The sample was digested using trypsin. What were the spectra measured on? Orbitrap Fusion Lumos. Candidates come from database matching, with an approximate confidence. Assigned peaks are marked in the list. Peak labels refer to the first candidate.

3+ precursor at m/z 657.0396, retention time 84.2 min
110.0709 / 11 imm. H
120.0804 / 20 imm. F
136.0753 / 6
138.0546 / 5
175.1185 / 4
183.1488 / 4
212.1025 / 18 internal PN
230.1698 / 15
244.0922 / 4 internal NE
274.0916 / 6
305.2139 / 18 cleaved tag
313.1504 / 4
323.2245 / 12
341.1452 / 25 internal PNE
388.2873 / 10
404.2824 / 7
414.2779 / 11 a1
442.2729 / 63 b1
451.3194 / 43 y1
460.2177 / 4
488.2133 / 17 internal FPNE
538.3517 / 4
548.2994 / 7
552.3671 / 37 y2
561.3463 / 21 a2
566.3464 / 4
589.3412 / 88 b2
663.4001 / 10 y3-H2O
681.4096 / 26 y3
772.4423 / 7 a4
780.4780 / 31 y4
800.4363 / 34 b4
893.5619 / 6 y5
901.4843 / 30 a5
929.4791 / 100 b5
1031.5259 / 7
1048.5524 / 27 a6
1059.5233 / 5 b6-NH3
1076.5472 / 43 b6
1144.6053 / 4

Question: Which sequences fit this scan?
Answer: (+304.21)-HFPNEFIVETK(+304.21), confident

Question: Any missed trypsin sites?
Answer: No missed sites.

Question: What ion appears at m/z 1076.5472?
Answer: mz=1076.5472; ion=b6; description=the first 6 residues (HFPNEF), charge 1+

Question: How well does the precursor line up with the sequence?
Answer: Theoretical m/z = 657.0395, thus error = +0.2 ppm.

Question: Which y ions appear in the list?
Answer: y1, y2, y3, y4 and y5.